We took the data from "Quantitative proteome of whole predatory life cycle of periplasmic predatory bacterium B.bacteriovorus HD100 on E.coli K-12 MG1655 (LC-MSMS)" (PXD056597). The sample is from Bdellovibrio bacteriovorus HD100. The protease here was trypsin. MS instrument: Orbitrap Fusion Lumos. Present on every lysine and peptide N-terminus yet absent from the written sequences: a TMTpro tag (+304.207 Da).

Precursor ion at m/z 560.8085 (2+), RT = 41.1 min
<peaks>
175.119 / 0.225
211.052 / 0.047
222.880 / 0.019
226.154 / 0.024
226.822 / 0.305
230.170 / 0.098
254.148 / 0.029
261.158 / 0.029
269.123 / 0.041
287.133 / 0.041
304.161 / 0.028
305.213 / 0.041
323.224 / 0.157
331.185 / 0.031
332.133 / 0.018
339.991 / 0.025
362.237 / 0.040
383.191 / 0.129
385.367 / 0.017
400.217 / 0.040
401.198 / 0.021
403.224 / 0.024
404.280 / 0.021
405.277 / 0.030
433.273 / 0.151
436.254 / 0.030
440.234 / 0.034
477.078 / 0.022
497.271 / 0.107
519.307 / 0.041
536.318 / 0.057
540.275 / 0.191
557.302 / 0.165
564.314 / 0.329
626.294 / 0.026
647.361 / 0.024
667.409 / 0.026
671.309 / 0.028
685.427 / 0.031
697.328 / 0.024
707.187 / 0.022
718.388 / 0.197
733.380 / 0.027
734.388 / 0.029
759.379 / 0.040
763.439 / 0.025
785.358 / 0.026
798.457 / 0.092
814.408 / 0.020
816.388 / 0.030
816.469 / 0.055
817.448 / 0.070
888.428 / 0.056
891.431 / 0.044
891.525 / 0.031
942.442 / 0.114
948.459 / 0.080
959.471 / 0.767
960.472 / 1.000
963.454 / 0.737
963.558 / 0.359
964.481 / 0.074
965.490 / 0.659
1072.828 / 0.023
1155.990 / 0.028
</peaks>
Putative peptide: GAMPGVER
Assignment confidence: 99%
Calculated mass: 1119.6031 Da; Precursor error: -0.6 ppm; Protein: Nitrogen assimilation regulatory protein NtrX (ntrX, Q6MIW1); Residues: 219-226; Organism: Bdellovibrio bacteriovorus
Fragment annotation: 564.314 (b3); 175.119 (y1); 718.388 (b5); 540.275 (y5-NH3); 557.302 (y5); 433.273 (b2); 383.191 (internal-PGVE); 817.448 (b6); 536.318 (a3); 287.133 (y2-NH3); 305.213 (cleaved tag); 362.237 (b1); 759.379 (y7); 405.277 (a2); 254.148 (internal-PGV); 671.309 (y6-NH3); 304.161 (y2); 403.224 (y3)